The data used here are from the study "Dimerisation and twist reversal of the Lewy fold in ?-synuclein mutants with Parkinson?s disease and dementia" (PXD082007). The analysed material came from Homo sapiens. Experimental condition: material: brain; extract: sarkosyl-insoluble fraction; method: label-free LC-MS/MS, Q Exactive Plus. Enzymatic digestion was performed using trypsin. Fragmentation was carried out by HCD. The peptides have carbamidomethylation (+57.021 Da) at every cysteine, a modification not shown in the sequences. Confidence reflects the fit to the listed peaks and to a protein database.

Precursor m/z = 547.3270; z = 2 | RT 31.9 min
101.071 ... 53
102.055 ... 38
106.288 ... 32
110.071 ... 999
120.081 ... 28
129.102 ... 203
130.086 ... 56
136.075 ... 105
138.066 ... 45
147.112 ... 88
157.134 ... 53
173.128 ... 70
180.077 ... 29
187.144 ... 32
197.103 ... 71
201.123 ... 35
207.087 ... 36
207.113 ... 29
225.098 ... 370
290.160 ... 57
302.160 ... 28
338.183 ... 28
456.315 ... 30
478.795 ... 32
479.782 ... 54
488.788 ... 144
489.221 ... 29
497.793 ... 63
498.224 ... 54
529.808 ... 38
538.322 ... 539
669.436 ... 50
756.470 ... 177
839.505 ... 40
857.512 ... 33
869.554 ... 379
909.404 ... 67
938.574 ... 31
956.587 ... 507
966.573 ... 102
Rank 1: HSLSGRPLKV
ID confidence: confident, 99%
Modifications: none
Elemental formula: C48H84N16O13
Monoisotopic mass: 1092.6404 Da
Precursor mass error: -0.8 ppm
Explained intensity: 73%
Bond coverage: 6 of 9
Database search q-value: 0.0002
Taxon: Homo sapiens
Labelled peaks:
456.32 y4
669.44 y6
756.47 y7
869.55 y8
956.59 y9
478.80 y9++
225.10 b2
338.18 b3
488.79 b9++
938.57 y9-H2O
207.09 b2-H2O
479.78 b9-H2O++
197.10 a2
538.32 prec-H2O++
173.13 internal SL-CO
201.12 internal SL
110.07 imm(H)